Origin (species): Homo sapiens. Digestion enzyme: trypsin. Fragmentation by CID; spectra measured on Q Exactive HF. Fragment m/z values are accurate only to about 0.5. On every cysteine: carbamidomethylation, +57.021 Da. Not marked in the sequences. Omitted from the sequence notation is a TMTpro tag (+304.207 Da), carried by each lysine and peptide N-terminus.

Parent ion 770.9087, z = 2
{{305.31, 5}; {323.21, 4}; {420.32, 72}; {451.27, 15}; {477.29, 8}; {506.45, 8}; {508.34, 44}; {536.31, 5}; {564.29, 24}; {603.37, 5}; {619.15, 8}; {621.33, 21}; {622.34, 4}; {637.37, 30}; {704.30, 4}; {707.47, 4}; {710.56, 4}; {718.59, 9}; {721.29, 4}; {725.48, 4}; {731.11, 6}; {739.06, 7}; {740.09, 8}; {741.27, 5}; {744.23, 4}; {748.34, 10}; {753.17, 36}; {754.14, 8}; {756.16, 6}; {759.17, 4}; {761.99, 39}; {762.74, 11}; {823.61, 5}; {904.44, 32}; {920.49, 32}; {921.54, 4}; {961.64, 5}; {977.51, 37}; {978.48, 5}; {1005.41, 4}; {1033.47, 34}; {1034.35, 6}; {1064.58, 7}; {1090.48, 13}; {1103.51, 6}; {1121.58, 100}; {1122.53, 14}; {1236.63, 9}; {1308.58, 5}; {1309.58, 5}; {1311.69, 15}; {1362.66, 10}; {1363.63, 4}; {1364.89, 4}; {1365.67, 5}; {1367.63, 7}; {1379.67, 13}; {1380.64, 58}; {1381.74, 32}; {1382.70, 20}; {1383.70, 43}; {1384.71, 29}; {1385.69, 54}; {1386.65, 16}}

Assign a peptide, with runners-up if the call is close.
DGSGPGEEGK (0.99)

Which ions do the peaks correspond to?
- 451.27: y1
- 508.34: y2
- 637.37: y3
- 920.49: y6
- 977.51: y7
- 1064.58: y8
- 1121.58: y9
- 420.32: b1
- 477.29: b2
- 564.29: b3
- 621.33: b4
- 904.44: b7
- 1033.47: b8
- 1090.48: b9
- 748.34: y4-H2O
- 1103.51: y9-H2O
- 603.37: b4-H2O
- 536.31: a3
- 1005.41: a8
- 761.99: p-H2O++
- 762.74: p-NH3++
- 622.34: b4 M+1
- 921.54: y6 M+1
- 978.48: y7 M+1
- 1034.35: b8 M+1
- 1122.53: y9 M+1

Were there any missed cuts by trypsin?
None.

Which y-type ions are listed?
y1, y2, y3, y6, y7, y8 and y9.

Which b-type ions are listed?
b1, b2, b3, b4, b7, b8 and b9.

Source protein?
Exocyst complex component 8 (EXOC8, Q8IYI6), residues 149 to 158.